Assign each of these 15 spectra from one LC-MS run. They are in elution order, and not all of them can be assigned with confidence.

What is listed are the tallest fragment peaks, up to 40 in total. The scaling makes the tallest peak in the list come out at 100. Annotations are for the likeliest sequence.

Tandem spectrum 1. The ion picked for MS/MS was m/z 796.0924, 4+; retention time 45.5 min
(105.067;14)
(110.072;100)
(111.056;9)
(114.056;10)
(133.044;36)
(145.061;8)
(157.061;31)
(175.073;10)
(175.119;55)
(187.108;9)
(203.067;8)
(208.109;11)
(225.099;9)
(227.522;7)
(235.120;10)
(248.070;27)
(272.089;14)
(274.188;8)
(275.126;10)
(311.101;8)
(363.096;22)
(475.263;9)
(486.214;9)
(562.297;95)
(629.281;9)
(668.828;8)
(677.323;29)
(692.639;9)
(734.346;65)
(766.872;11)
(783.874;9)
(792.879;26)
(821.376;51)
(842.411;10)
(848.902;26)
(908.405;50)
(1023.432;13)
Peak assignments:
* 175.119 = y1 +R
* 274.188 = y2 +V
* 475.263 = y4 +NS
* 562.297 = y5 +S
* 677.323 = y6 +D
* 734.346 = y7 +G
* 821.376 = y8 +S
* 908.405 = y9 +S
* 1023.432 = y10 +D
* 114.056 = b1 +[Acetyl]-A
* 145.061 = int. SG
* 157.061 = int. SS-18
* 175.073 = int. SS
* 187.108 = int. VS
* 203.067 = int. DS
* 225.099 = int. HS
* 235.120 = int. PH
* 248.070 = int. SC[Carbamidomethyl]
* 275.126 = int. HH
* 363.096 = int. SC[Carbamidomethyl]D
* 110.072 = imm H
* 133.044 = imm C(cam)
Matches:
* [Acetyl]-ASS[Phospho]PHQQLLHHHSTEVSC[Carbamidomethyl]DSSGDSNSVR, probability 0.55
* [Acetyl]-AS[Phospho]SPHQQLLHHHSTEVSC[Carbamidomethyl]DSSGDSNSVR, probability 0.15
* [Acetyl]-ASSPHQQLLHHHS[Phospho]TEVSC[Carbamidomethyl]DSSGDSNSVR, probability 0.05
* [Acetyl]-ASSPHQQLLHHHSTEVS[Phospho]C[Carbamidomethyl]DSSGDSNSVR, probability 0.05
* other, probability 0.20
The peaks do not settle the modification site.
Protein: Adenylate cyclase type 9 (Adcy9, P51830); Protein positions: 2-29

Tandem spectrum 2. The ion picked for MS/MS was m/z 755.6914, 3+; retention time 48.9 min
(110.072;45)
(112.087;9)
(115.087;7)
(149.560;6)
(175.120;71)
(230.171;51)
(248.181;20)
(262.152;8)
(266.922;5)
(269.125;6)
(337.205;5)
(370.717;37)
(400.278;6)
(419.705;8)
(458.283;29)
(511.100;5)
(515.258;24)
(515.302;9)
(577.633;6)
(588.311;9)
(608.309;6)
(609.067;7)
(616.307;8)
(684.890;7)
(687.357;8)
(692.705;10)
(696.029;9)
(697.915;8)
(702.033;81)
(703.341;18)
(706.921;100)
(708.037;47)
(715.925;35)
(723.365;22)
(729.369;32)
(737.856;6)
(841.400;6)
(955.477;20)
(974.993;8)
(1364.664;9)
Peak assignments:
* 175.120 = y1 +R
* 515.258 = y5
* 616.307 = y6 +T
* 703.341 = y7 +S
* 400.278 = b2 +[TMT6plex]-VA
* 515.302 = b3 +D
* 419.705 = b5^2 +RS[Phospho]
* 370.717 = b5-98^2
* 110.072 = imm H
* 112.087 = imm R-17
* 230.171 = intact tag
Matches:
* [TMT6plex]-VADRS[Phospho]PTEM[Oxidation]LHSTPAGDR, probability 0.90
Formula: C87[13C]4H151N27[15N]O35PS; Precursor error: +2.8 ppm; Protein: Transmembrane protein 41B (Tmem41b, Q8K1A5); Protein positions: 6-23; Residues whose order the peaks leave open: V1-A2, R4-S5, P6-H11, P14-D17

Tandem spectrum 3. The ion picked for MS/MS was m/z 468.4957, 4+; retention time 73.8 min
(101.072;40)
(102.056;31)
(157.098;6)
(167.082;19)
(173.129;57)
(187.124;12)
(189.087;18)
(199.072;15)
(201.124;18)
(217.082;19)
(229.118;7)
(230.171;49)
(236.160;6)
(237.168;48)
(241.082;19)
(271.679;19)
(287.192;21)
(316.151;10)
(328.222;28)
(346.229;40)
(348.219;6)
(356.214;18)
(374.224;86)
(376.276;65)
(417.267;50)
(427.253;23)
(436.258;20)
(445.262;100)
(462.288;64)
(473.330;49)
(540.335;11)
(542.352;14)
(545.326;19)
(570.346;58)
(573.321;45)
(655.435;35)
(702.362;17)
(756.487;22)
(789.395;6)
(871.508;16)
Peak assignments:
* 376.276 = y1 +K[TMT6plex]
* 473.330 = y2 +P
* 237.168 = y2^2
* 287.192 = b1 +[TMT6plex]-G
* 374.224 = b2 +S
* 445.262 = b3 +A
* 573.321 = b4 +Q
* 702.362 = b5 +E
* 789.395 = b6 +S
* 542.352 = y3-98
* 271.679 = y3-98^2
* 655.435 = y4-98
* 328.222 = y4-98^2
* 756.487 = y5-98
* 871.508 = y6-98
* 436.258 = y6-98^2
* 356.214 = b2-18
* 427.253 = b3-18
* 346.229 = a2
* 417.267 = a3
* 545.326 = a4
* 173.129 = int. SL-28
* 189.087 = int. ES-28
* 199.072 = int. ES-18
* 201.124 = int. SL
* 217.082 = int. ES
* 229.118 = int. LD
* 316.151 = int. SLD
* 101.072 = imm Q
* 102.056 = imm E
* 230.171 = intact tag
Matches:
* [TMT6plex]-GSAQESLDTIS[Phospho]PK[TMT6plex], probability 0.99
Formula: C71[13C]8H134N17[15N]2O30P; Precursor error: +2.5 ppm; Protein: Microtubule-associated protein 2 (Map2, P20357); Protein positions: 598-610; Residues whose order the peaks leave open: L7-S11

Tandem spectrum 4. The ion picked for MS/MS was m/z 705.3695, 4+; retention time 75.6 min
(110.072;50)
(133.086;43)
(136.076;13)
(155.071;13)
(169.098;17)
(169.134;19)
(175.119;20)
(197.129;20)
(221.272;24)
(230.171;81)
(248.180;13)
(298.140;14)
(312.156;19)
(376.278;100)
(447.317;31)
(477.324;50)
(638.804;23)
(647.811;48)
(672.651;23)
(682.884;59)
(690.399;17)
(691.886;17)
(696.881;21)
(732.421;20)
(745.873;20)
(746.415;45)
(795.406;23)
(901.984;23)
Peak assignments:
* 376.278 = y1 +K[TMT6plex]
* 447.317 = y2 +A
* 690.399 = y4 +DQ
* 647.811 = b9^2
* 745.873 = b11^2 +PV
* 795.406 = b12^2 +V
* 638.804 = b9-18^2
* 696.881 = b11-98^2
* 746.415 = b12-98^2
* 901.984 = b15-98^2
* 169.134 = int. PV-28
* 197.129 = int. PV
* 312.156 = int. PVD
* 230.171 = intact tag
Matches:
* [TMT6plex]-RGREPSS[Phospho]SQPVVPVDVEDQAK[TMT6plex], probability 0.30
* [TMT6plex]-RGREPSSS[Phospho]QPVVPVDVEDQAK[TMT6plex], probability 0.30
* [TMT6plex]-RGREPS[Phospho]SSQPVVPVDVEDQAK[TMT6plex], probability 0.30
The peaks do not settle the modification site.
Protein: Pre-B-cell leukemia transcription factor-interacting protein 1 (Pbxip1, Q3TVI8); Protein positions: 159-179

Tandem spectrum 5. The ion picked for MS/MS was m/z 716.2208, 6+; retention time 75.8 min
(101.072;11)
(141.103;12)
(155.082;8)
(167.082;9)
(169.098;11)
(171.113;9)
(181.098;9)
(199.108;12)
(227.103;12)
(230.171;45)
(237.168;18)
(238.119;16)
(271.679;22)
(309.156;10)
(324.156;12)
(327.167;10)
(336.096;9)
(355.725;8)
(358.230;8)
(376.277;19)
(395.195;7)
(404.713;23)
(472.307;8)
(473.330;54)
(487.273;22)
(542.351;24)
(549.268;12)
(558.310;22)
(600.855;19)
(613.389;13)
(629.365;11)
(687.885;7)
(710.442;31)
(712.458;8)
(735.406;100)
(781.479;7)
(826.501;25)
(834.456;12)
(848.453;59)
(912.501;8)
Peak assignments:
* 376.277 = y1 +K[TMT6plex]
* 473.330 = y2 +P
* 237.168 = y2^2
* 404.713 = y5^2 +PAS[Phospho]
* 358.230 = b1 +[TMT6plex]-Q
* 487.273 = b2 +E
* 558.310 = b3 +A
* 600.855 = b7^2
* 629.365 = b8^2 +G
* 735.406 = b10^2 +PD
* 848.453 = b12^2 +PE
* 542.351 = y3-98
* 271.679 = y3-98^2
* 613.389 = y4-98
* 710.442 = y5-98
* 355.725 = y5-98^2
* 781.479 = y6-98
* 141.103 = int. AP-28
* 155.082 = int. GP
* 169.098 = int. AP
* 171.113 = int. PT-28
* 181.098 = int. PT-18
* 199.108 = int. PT
* 227.103 = int. PE
* 309.156 = int. NPP
* 324.156 = int. PEP
* 327.167 = int. PTQ
* 336.096 = int. PAS[Phospho]
* 395.195 = int. PPEA
* 472.307 = int. K[TMT6plex]N
* 712.458 = int. PGTVK[TMT6plex]
* 826.501 = int. PGTVK[TMT6plex]N
* 101.072 = imm Q
* 230.171 = intact tag
Matches:
* [TMT6plex]-QEAPSTK[TMT6plex]GPDPEPTQPGTVK[TMT6plex]NPPEAATAPAS[Phospho]PK[TMT6plex], probability 0.90
Formula: C174[13C]16H308N43[15N]4O62P; Precursor error: +6.1 ppm; Protein: Neural cell adhesion molecule 1 (Ncam1, P13595); Protein positions: 975-1007; Residues whose order the peaks leave open: P4-K7, P9-D10, P11-E12, P13-A28, P29-S31

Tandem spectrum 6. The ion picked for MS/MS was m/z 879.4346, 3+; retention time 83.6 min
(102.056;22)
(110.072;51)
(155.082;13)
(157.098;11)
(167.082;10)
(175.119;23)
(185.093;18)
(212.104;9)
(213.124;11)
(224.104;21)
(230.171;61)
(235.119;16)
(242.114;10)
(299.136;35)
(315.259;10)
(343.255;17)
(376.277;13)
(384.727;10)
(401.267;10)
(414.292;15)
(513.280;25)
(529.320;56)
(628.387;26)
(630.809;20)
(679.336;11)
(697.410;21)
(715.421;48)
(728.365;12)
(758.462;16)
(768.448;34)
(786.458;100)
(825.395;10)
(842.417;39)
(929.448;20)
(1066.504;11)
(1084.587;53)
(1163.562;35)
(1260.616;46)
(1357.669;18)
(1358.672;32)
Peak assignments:
* 175.119 = y1 +R
* 513.280 = y5
* 343.255 = b1 +[TMT6plex]-L
* 414.292 = b2 +A
* 529.320 = b3 +D
* 628.387 = b4 +V
* 715.421 = b5 +S
* 786.458 = b6 +A
* 1084.587 = b10
* 842.417 = y8-98
* 929.448 = y9-98
* 1066.504 = y10-98
* 1163.562 = y11-98
* 1260.616 = y12-98
* 630.809 = y12-98^2
* 1357.669 = y13-98
* 679.336 = y13-98^2
* 697.410 = b5-18
* 768.448 = b6-18
* 315.259 = a1
* 758.462 = a6
* 155.082 = int. GP
* 157.098 = int. PS-28
* 167.082 = int. PS-18
* 185.093 = int. PS
* 212.104 = int. GGP
* 224.104 = int. PSG-18
* 235.119 = int. PH
* 242.114 = int. PSG
* 299.136 = int. PSGG
* 110.072 = imm H
* 230.171 = intact tag
Matches:
* [TMT6plex]-LADVSAPSGGPPPPHSPYS[Phospho]GPPSR, probability 0.90
Formula: C111[13C]4H176N30[15N]O38P; Precursor error: +7.0 ppm; Protein: SRC kinase signaling inhibitor 1 (Srcin1, Q9QWI6); Protein positions: 544-567; Residues whose order the peaks leave open: P7-G10, P11-S19, G20-S23

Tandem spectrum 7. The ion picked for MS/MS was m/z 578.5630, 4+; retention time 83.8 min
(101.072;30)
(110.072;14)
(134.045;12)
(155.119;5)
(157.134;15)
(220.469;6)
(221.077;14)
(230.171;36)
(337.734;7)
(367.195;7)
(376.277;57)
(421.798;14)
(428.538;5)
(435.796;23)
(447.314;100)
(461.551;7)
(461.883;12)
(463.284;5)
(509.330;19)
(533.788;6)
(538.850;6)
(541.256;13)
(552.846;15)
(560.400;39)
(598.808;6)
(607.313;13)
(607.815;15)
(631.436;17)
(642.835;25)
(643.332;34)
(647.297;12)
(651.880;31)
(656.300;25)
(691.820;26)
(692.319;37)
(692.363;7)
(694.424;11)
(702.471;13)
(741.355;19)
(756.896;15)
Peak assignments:
* 376.277 = y1 +K[TMT6plex]
* 447.314 = y2 +A
* 560.400 = y3 +L
* 631.436 = y4 +A
* 702.471 = y5 +A
* 541.256 = b6^2
* 656.300 = b8^2 +TE
* 691.820 = b9^2 +A
* 461.551 = b9^3
* 741.355 = b10^2 +V
* 367.195 = b4-98^2
* 607.313 = b8-98^2
* 647.297 = b8-18^2
* 642.835 = b9-98^2
* 692.363 = b10-98^2
* 101.072 = imm Q
* 110.072 = imm H
* 230.171 = intact tag
* 607.815 = b8-98^2 isotope
* 643.332 = b9-98^2 isotope
* 692.319 = b9^2 isotope
Matches:
* [TMT6plex]-YRS[Phospho]DIHTEAVQAALAK[TMT6plex], probability 0.98
Formula: C93[13C]8H166N25[15N]2O32P; Precursor error: +3.9 ppm; Protein: Disco-interacting protein 2 homolog B (Dip2b, Q3UH60); Protein positions: 97-112; Residues whose order the peaks leave open: Y1-H6, T7-E8

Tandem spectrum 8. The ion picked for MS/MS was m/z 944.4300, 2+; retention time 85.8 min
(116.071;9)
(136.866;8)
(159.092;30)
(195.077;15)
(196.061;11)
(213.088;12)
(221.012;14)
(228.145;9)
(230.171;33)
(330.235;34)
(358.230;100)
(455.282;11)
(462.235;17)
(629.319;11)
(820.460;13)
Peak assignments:
* 116.071 = y1 +P
* 358.230 = b1 +[TMT6plex]-Q
* 455.282 = b2 +P
* 213.088 = y2-17
* 330.235 = a1
* 159.092 = imm W
* 230.171 = intact tag
Matches:
* [TMT6plex]-QPPPTS[Phospho]PGWDTGQNP, probability 0.50
* [TMT6plex]-QPPPT[Phospho]SPGWDTGQNP, probability 0.05
* other, probability 0.45
The peaks do not settle the modification site.

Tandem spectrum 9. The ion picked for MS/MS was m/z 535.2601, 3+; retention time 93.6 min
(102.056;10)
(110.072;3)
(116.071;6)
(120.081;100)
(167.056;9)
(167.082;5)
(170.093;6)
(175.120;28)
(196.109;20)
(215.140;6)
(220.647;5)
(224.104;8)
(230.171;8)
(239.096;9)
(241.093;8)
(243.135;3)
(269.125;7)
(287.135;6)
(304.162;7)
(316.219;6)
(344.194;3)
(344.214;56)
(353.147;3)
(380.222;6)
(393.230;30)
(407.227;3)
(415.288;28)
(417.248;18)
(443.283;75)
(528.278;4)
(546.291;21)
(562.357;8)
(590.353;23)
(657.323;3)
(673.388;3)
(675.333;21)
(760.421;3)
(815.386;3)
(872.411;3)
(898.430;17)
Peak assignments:
* 175.120 = y1 +R
* 304.162 = y2 +E
* 417.248 = y3 +L
* 546.291 = y4 +E
* 675.333 = y5 +E
* 344.214 = b1 +[TMT6plex]-N
* 443.283 = b2 +V
* 590.353 = b3 +F
* 287.135 = y2-17
* 528.278 = y4-18
* 657.323 = y5-18
* 815.386 = y7-98
* 673.388 = b4-18
* 760.421 = b5-98
* 316.219 = a1
* 415.288 = a2
* 562.357 = a3
* 215.140 = int. EL-28
* 243.135 = int. EL
* 102.056 = imm E
* 120.081 = imm F
* 230.171 = intact tag
Matches:
* [TMT6plex]-NVFTS[Phospho]AEELER, probability 0.65
* [TMT6plex]-NVFT[Phospho]SAEELER, probability 0.30
The peaks do not settle the modification site.

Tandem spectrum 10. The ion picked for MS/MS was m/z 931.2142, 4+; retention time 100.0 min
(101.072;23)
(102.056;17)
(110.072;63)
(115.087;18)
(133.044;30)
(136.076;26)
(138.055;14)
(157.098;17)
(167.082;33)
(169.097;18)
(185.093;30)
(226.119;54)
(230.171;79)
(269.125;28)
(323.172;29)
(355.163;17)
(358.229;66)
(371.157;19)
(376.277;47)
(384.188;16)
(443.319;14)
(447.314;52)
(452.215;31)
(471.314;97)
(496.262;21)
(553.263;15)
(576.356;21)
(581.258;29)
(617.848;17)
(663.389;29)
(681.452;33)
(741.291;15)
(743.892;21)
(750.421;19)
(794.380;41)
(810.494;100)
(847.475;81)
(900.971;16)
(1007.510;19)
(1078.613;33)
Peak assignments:
* 376.277 = y1 +K[TMT6plex]
* 447.314 = y2 +A
* 576.356 = y3 +E
* 663.389 = y4 +S
* 750.421 = y5 +S
* 847.475 = y6 +P
* 1007.510 = y7 +C[Carbamidomethyl]
* 794.380 = y12^2
* 358.229 = b1 +[TMT6plex]-Q
* 471.314 = b2 +L
* 681.452 = b4 +PL
* 810.494 = b5 +E
* 1078.613 = b8 +PGN
* 443.319 = a2
* 157.098 = int. PS-28
* 167.082 = int. PS-18
* 169.097 = int. PA
* 185.093 = int. PS
* 226.119 = int. PQ
* 269.125 = int. PGN
* 323.172 = int. PQP
* 355.163 = int. PQE
* 384.188 = int. PTGQ
* 452.215 = int. PPQE
* 581.258 = int. PPQEE
* 741.291 = int. PPQEEC[Carbamidomethyl]
* 101.072 = imm Q
* 102.056 = imm E
* 133.044 = imm C(cam)
* 230.171 = intact tag
Matches:
* [TMT6plex]-QLPLEPGNPTGQIS[Phospho]PQPAPPQEEC[Carbamidomethyl]PSSEAK[TMT6plex], probability 0.70
* [TMT6plex]-QLPLEPGNPT[Phospho]GQISPQPAPPQEEC[Carbamidomethyl]PSSEAK[TMT6plex], probability 0.15
The peaks do not settle the modification site.
Protein: MAP7 domain-containing protein 1 (Map7d1, A2AJI0); Protein positions: 65-94

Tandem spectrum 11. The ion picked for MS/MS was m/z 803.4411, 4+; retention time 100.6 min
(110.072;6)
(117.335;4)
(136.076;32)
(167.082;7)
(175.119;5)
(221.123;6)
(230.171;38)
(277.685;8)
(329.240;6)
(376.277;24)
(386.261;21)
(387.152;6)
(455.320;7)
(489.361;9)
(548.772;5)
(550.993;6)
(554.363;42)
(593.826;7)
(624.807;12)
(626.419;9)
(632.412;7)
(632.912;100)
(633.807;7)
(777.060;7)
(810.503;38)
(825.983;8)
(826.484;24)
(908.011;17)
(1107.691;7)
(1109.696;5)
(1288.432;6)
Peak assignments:
* 376.277 = y1 +K[TMT6plex]
* 489.361 = y2 +L
* 626.419 = y3 +H
* 810.503 = y5 +PS
* 632.912 = y7^2 +PK[TMT6plex]
* 825.983 = y11^2
* 550.993 = y11^3
* 329.240 = b1 +[TMT6plex]-V
* 548.772 = b7^2
* 554.363 = b3-98
* 277.685 = b3-98^2
* 593.826 = b9-98^2
* 633.807 = b9-18^2
* 387.152 = int. PSSD
* 455.320 = int. PK[TMT6plex]
* 110.072 = imm H
* 136.076 = imm Y
* 230.171 = intact tag
Matches:
* [TMT6plex]-VRS[Phospho]PPSYSTLYPSSDPK[TMT6plex]PSHLK[TMT6plex], probability 0.85
* other, probability 0.15
Formula: C134[13C]12H232N32[15N]3O43P; Precursor error: +8.0 ppm; Protein: Synaptopodin (Synpo, Q8CC35); Protein positions: 565-586; Residues whose order the peaks leave open: R2-Y7, S8-Y11, P12-D15, P16-K17, P18-S19

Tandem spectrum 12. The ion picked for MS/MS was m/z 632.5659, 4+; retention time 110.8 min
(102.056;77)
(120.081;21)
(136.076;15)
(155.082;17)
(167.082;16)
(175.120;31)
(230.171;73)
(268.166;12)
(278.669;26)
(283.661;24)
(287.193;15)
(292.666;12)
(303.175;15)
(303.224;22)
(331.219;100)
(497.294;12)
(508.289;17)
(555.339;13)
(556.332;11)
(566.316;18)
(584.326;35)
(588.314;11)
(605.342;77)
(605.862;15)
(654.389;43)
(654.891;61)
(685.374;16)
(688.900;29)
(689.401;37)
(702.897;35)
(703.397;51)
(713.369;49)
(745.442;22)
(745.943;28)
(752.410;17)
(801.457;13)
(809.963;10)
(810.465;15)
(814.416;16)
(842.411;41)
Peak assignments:
* 175.120 = y1 +R
* 508.289 = y4 +GLY
* 605.342 = y5 +P
* 303.175 = y5^2
* 752.410 = y6 +F
* 555.339 = y7^2 +K[TMT6plex]
* 605.862 = y8^2 +T
* 654.389 = y9^2 +P
* 331.219 = b1 +[TMT6plex]-T
* 588.314 = y5-17
* 688.900 = y10-98^2
* 745.442 = y11-98^2
* 809.963 = y12-98^2
* 497.294 = b3-98
* 584.326 = b4-98
* 713.369 = b5-98
* 842.411 = b6-98
* 303.224 = a1
* 155.082 = int. PG
* 268.166 = int. PGL
* 102.056 = imm E
* 120.081 = imm F
* 136.076 = imm Y
* 230.171 = intact tag
* 654.891 = y9^2 isotope
* 689.401 = y10-98^2 isotope
* 745.943 = y11-98^2 isotope
* 810.465 = y12-98^2 isotope
Matches:
* [TMT6plex]-TPS[Phospho]SEEIS[Phospho]PTK[TMT6plex]FPGLYR, probability 0.50
* [TMT6plex]-TPSS[Phospho]EEIS[Phospho]PTK[TMT6plex]FPGLYR, probability 0.45
The peaks do not settle the modification site.
Protein: RalA-binding protein 1 (Ralbp1, Q62172); Protein positions: 27-43

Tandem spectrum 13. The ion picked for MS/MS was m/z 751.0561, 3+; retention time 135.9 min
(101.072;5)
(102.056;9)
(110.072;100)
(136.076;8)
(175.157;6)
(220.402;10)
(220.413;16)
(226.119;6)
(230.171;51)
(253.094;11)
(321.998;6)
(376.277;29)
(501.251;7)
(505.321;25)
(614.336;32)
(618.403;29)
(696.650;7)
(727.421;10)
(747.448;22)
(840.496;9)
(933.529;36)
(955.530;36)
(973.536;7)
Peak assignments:
* 376.277 = y1 +K[TMT6plex]
* 505.321 = y2 +E
* 618.403 = y3 +L
* 747.448 = y4 +E
* 933.529 = y5 +W
* 501.251 = b3-98
* 614.336 = b4-98
* 727.421 = b5-98
* 840.496 = b6-98
* 955.530 = b7-98
* 253.094 = int. DH
* 101.072 = imm Q
* 102.056 = imm E
* 110.072 = imm H
* 230.171 = intact tag
Matches:
* [TMT6plex]-S[Phospho]DSLILDHQWELEK[TMT6plex], probability 0.55
* [TMT6plex]-SDS[Phospho]LILDHQWELEK[TMT6plex], probability 0.45
The peaks do not settle the modification site.
Protein: Kinesin-like protein KIF1A (Kif1a, P33173); Protein positions: 1373-1386

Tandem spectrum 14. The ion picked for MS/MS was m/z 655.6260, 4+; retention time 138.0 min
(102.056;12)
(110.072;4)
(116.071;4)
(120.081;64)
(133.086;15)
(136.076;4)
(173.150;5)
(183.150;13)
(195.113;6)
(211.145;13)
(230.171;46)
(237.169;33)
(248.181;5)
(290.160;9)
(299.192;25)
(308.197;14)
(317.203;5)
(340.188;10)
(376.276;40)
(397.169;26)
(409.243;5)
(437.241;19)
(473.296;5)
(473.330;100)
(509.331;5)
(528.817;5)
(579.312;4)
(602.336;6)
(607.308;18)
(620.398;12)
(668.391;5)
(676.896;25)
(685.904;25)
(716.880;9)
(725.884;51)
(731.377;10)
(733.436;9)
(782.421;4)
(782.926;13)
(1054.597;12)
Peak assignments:
* 376.276 = y1 +K[TMT6plex]
* 473.330 = y2 +P
* 237.169 = y2^2
* 620.398 = y3 +F
* 528.817 = y7^2
* 397.169 = b1 +[TMT6plex]-S[Phospho]
* 607.308 = b3 +PI
* 725.884 = b8^2
* 782.421 = b9^2 +I
* 509.331 = b3-98
* 676.896 = b8-98^2
* 716.880 = b8-18^2
* 733.436 = b9-98^2
* 579.312 = a3
* 183.150 = int. PI-28
* 195.113 = int. PP
* 211.145 = int. PI
* 308.197 = int. IPP
* 340.188 = int. PLE
* 437.241 = int. PPLE
* 473.296 = int. K[TMT6plex]D
* 602.336 = int. EK[TMT6plex]D
* 731.377 = int. EEK[TMT6plex]D
* 102.056 = imm E
* 120.081 = imm F
* 230.171 = intact tag
Matches:
* [TMT6plex]-S[Phospho]PILEEK[TMT6plex]DIPPLEFPK[TMT6plex], probability 0.90
Formula: C111[13C]12H199N21[15N]3O35P; Precursor error: +6.4 ppm; Protein: Bromodomain PHD finger transcription factor (Bptf, A2A654); Protein positions: 228-243; Residues whose order the peaks leave open: P2-I3, L4-D8, P10-E13

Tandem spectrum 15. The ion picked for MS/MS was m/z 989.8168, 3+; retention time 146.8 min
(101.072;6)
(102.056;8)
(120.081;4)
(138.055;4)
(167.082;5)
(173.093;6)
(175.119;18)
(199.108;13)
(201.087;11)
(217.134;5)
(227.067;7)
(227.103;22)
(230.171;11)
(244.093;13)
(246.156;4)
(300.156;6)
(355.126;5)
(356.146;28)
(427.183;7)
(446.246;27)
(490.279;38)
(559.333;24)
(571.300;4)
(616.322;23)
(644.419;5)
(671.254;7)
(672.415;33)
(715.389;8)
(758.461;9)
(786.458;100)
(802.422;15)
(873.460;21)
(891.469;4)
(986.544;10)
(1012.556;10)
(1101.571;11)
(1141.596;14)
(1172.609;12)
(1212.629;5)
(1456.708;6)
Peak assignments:
* 175.119 = y1 +R
* 246.156 = y2 +A
* 490.279 = y4 +PF
* 446.246 = b2 +[TMT6plex]-TD
* 559.333 = b3 +L
* 672.415 = b4 +L
* 786.458 = b5 +N
* 1012.556 = b7 +PE
* 1141.596 = b8 +E
* 1212.629 = b9 +A
* 1456.708 = b11 +ED
* 616.322 = y6-98
* 715.389 = y7-98
* 802.422 = y8-98
* 873.460 = y9-98
* 986.544 = y10-98
* 1101.571 = y11-98
* 1172.609 = y12-98
* 644.419 = a4
* 758.461 = a5
* 173.093 = int. EA-28
* 199.108 = int. PE-28
* 201.087 = int. EA
* 227.103 = int. PE
* 244.093 = int. DQ
* 300.156 = int. LAD
* 356.146 = int. PEE
* 427.183 = int. PEEA
* 671.254 = int. PEEAED
* 101.072 = imm Q
* 102.056 = imm E
* 120.081 = imm F
* 230.171 = intact tag
Matches:
* [TMT6plex]-TDLLNPEEAEDQLADIASVGS[Phospho]PFAR, probability 0.99
Formula: C122[13C]4H201N31[15N]O48P; Precursor error: +5.8 ppm; Protein: Voltage-dependent P/Q-type calcium channel subunit alpha-1A (Cacna1a, P97445); Protein positions: 433-457; Residues whose order the peaks leave open: T1-D2, P6-E7, E10-D11, Q12-S21, P22-F23

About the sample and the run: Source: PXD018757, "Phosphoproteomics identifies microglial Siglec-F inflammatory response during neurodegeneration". The sample under study is from Mus musculus. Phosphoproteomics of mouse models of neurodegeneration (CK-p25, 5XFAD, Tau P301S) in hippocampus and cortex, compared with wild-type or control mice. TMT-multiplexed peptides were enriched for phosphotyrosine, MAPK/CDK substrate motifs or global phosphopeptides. Cleaved with trypsin. Fragmented using HCD.